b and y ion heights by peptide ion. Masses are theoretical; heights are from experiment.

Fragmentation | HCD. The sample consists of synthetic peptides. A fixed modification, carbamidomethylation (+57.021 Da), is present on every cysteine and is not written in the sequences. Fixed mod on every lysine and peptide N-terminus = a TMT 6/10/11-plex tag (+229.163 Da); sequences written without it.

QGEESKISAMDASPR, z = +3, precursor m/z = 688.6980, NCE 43
175.1190 | 280 y1
272.1717 | 210 y2
358.2288 | 200 b1
359.2037 | 60 y3
415.2502 | 60 b2
430.2408 | 1000 y4
544.2928 | 140 b3
559.3163 | 180 b6^2
615.8583 | 60 b7^2
652.8633 | 10 y10^2
659.3744 | 60 b8^2
673.3354 | 90 b4
676.3083 | 20 y6
694.8929 | 70 b9^2
696.3793 | 30 y11^2
747.3454 | 30 y7
760.9006 | 20 y12^2
817.9266 | 190 b11^2
834.3774 | 90 y8
853.4452 | 20 b12^2
853.9327 | 30 y14^2
945.4876 | 30 b14^2
947.4615 | 40 y9

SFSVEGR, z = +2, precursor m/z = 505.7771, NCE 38
175.1190 | 310 y1
232.1404 | 1000 y2
317.2022 | 170 b1
361.1830 | 40 y3
460.2514 | 40 y4
464.2707 | 130 b2
547.2834 | 90 y5
551.3027 | 510 b3
650.3711 | 340 b4
694.3519 | 110 y6
779.4137 | 370 b5
836.4351 | 110 b6

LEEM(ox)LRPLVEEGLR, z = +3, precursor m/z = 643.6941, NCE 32
175.1190 | 690 y1
288.2030 | 20 y2
343.2543 | 140 b1
345.2245 | 680 y3
456.7611 | 230 y8^2
472.2969 | 280 b2
474.2671 | 460 y4
509.2837 | 510 b6^2
534.8116 | 60 y9^2
591.3537 | 150 y10^2
601.3395 | 400 b3
603.3097 | 170 y5
614.3521 | 70 b8^2
663.8863 | 210 b9^2
664.8714 | 230 y11^2
702.3781 | 170 y6
728.4076 | 560 b10^2
729.3927 | 270 y12^2
748.3749 | 250 b4
792.9289 | 540 b11^2
793.9140 | 180 y13^2
815.4622 | 80 y7
821.4396 | 510 b12^2
861.4589 | 60 b5
877.9816 | 400 b13^2
912.5149 | 1000 y8

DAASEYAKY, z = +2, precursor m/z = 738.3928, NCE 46
345.1971 | 1000 b1
416.2343 | 590 b2
487.2714 | 510 b3
539.3391 | 160 y2
574.3034 | 440 b4
610.3762 | 140 y3
703.3460 | 660 b5
773.4395 | 80 y4
866.4093 | 220 b6
937.4465 | 70 b7
989.5141 | 20 y6

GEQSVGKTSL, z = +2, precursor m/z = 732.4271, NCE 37
287.1917 | 333 b1
416.2343 | 889 b2
544.2928 | 611 b3
572.8400 | 889 b7^2
623.3638 | 611 b8^2
631.3249 | 889 b4
666.8798 | 611 b9^2
677.4395 | 222 y4
730.3933 | 667 b5
734.4610 | 1000 y5
787.4147 | 222 b6
833.5294 | 278 y6
920.5614 | 389 y7
1048.6200 | 278 y8
1177.6626 | 111 y9

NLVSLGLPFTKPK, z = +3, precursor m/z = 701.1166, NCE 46
344.2131 | 780 b1
376.2757 | 210 y1
415.7968 | 20 y3^2
457.2972 | 700 b2
466.3207 | 40 y4^2
473.3285 | 1000 y2
539.8549 | 20 y5^2
556.3656 | 490 b3
588.3813 | 160 y6^2
643.3976 | 560 b4
644.9233 | 10 y7^2
756.4817 | 170 b5
773.4921 | 20 y10^2
813.5032 | 530 b6
830.5864 | 40 y3
926.5872 | 140 b7
931.6341 | 60 y4
1078.7025 | 30 y5
1175.7552 | 100 y6

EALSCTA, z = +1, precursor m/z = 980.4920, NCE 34
351.1333 | 40 y3
359.2128 | 600 b1
430.2499 | 850 b2
438.1653 | 20 y4
543.3340 | 1000 b3
622.2865 | 20 y6
630.3660 | 490 b4
790.3967 | 310 b5
891.4443 | 250 b6

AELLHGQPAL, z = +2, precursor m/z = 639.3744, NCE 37
132.1019 | 20 y1
203.1390 | 110 y2
300.1918 | 520 y3
397.2421 | 440 b5^2
425.7528 | 560 b6^2
430.2499 | 230 b2
489.2744 | 20 y9^2
489.7821 | 690 b7^2
538.3085 | 50 b8^2
543.3340 | 520 b3
573.8271 | 50 b9^2
622.3307 | 20 y6
656.4180 | 1000 b4
793.4769 | 160 b5
850.4984 | 160 b6
978.5570 | 150 b7

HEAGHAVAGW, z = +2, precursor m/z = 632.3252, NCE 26
205.0972 | 60 y1
262.1186 | 70 y2
333.1557 | 60 y3
381.1982 | 410 b5^2
416.7168 | 1000 b6^2
432.2242 | 40 y4
466.2510 | 920 b7^2
496.2717 | 30 b2
501.7696 | 770 b8^2
503.2613 | 30 y5
530.2803 | 430 b9^2
567.3088 | 40 b3
624.3303 | 70 b4
697.3416 | 20 y7
761.3892 | 140 b5
832.4263 | 140 b6
931.4948 | 100 b7